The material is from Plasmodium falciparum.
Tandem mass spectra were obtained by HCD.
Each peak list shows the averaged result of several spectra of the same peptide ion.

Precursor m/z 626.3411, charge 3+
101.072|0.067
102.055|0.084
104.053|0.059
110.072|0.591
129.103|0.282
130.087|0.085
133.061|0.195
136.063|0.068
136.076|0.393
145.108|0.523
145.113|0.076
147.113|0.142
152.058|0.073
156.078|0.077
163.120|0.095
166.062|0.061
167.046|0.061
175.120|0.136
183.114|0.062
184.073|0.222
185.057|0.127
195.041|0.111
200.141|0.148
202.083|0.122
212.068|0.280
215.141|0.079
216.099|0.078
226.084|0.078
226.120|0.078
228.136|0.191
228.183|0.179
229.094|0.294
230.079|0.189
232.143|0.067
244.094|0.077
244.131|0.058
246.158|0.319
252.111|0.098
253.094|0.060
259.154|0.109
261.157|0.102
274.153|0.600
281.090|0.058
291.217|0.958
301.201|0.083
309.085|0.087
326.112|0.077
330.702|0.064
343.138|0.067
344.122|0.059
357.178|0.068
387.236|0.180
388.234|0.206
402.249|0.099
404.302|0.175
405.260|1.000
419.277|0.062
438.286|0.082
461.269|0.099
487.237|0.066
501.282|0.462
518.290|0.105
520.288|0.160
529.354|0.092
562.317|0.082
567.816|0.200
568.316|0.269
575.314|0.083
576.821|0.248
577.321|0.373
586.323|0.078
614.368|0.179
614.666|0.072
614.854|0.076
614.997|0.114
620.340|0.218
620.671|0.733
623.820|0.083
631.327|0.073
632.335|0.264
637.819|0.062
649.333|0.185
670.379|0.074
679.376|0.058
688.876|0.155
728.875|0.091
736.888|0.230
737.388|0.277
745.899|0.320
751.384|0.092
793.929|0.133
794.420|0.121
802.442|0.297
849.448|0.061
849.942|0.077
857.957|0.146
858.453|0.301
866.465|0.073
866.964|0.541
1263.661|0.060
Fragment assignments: 291.217 [y1 +K[+144.1021]], 405.260 [y2 +N], 520.288 [y3 +D], 649.333 [y4 +E], 461.269 [y5^2 +K[+144.1021]], 518.290 [y6^2 +N], 575.314 [y7^2 +N], 1263.661 [y8 +N], 632.335 [y8^2], 688.876 [y9^2 +I], 745.899 [y10^2 +N], 802.442 [y11^2 +I], 274.153 [b1 +[+144.1021]-E], 387.236 [b2 +I], 501.282 [b3 +N], 614.368 [b4 +I], 614.854 [b8^2], 679.376 [b9^2 +E], 736.888 [b10^2 +D], 388.234 [y2-NH3], 631.327 [y4-H2O], 623.820 [y8-NH3^2], 737.388 [y10-NH3^2], 246.158 [a1], 620.340 [precursor-H2O^3], 620.671 [precursor-NH3^3], 200.141 [internal IN-CO], 202.083 [internal DN-CO], 228.136 [internal IN], 229.094 [internal NN], 230.079 [internal DN], 343.138 [internal NNN], 402.249 [internal K[+144.1021]E], 102.055 [immonium E], 145.108 [intact tag]
Proposed sequence: [+144.1021]-EININNNK[+144.1021]EDNK[+144.1021]
Estimated probability: 99%
Formula: C70[13C]9H133N22[15N]3O27
Monoisotopic mass: 1876.0016 Da
Share of listed intensity explained: 52%
Residues whose order the peaks leave open: none